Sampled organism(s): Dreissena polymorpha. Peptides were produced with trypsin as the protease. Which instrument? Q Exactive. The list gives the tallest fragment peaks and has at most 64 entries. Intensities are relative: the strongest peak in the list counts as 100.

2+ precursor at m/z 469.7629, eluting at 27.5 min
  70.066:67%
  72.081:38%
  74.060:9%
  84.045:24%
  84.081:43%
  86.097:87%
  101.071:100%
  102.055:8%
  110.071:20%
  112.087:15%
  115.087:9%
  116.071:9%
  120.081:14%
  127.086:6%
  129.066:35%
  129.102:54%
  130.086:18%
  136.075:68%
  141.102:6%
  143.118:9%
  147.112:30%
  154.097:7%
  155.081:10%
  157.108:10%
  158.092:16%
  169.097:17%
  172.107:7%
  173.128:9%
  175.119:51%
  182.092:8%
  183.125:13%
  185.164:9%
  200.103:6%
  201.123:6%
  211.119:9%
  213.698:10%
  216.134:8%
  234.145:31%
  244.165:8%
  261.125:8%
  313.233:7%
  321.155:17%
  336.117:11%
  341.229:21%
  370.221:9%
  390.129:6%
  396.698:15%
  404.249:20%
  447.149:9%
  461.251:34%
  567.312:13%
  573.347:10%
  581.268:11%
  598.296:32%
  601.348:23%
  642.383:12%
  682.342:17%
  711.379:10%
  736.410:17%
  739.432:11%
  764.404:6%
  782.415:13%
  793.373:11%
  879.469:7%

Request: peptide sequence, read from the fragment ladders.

The precursor appears at m/z 469.7629 with charge 2+; its neutral mass is 937.511 Da.

y series from the C-terminal end, starting value H2O + H+ (19.018):
y1 175.119: +156.101 = R
y? 598.296: +423.177 = a gap that this step does not resolve
y? 711.379: +113.083 = L/I
y? 782.415: +71.036 = A
Last y ion to MH+: 156.10 = R

Start at 1.007 (a proton) and follow the b series from the N-terminus:
b? 341.229: +340.222 = a gap that this step does not resolve
b? 601.348: +260.119 = possibly L/I + M(+15.99), or P + Y (order not shown)
b? 764.404: +163.056 = Y
From the end of the b ladder to the whole peptide (MH+, less water): 156.10 = R

These steps get as far as RAL[260.119 Da]YR, leaving the gaps open. Read L as L or I.

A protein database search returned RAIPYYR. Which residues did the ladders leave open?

The gap of 260.119 is PY, calculated 260.116.
The peptide's calculated mass is 937.513 Da.

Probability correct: 99%
Peak identities: 86.097 is Imm-L/I; 136.075 is Imm-Y; 70.066 is Imm-P; 175.119 is y1; 461.251 is parent-NH3^2; 598.296 is y4; 601.348 is b5; 341.229 is b3; 321.155 is y2-NH3; 736.410 is a6; 158.092 is y1-NH3; 112.087 is Imm-R-NH3; 782.415 is y6; 581.268 is y4-NH3; 157.108 is y1-H2O; 711.379 is y5; 573.347 is a5; 211.119 is b2-NH3; 313.233 is a3; 764.404 is b6